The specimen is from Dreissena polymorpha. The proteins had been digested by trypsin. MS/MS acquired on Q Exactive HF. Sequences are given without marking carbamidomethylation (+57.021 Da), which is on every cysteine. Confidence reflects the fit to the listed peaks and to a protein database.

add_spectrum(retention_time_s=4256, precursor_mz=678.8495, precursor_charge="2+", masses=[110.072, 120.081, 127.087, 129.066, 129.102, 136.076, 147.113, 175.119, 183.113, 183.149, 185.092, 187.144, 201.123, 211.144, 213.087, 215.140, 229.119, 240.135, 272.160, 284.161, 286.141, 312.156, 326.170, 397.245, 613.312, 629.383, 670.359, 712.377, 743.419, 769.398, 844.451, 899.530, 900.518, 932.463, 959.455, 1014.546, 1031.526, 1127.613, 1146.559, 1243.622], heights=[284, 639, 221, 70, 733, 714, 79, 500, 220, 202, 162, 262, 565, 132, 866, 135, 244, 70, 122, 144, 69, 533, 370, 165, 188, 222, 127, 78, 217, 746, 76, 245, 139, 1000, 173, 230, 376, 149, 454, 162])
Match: LPDVYGVYQFR
P(correct): 99%
Alternative assignments: none
Molecular formula: C65H93N15O17
Error: -2.2 ppm
Intensity explained: 59%
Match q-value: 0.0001
Protein match: Dolichyl-diphosphooligosaccharide--protein glycosyltransferase 48 kDa subunit (DPMN_119533, A0A9D4GLX7)
Organism: Dreissena polymorpha
Peak annotations: 120.081 [immonium F] | 136.076 [immonium Y] | 175.119 [y1] | 183.149 [a2] | 185.092 [PD-CO internal] | 211.144 [b2] | 213.087 [PD internal] | 312.156 [PDV internal] | 326.170 [b3] | 613.312 [y4] | 712.377 [y5] | 769.398 [y6] | 932.463 [y7] | 1031.526 [y8] | 1146.559 [y9] | 1243.622 [y10]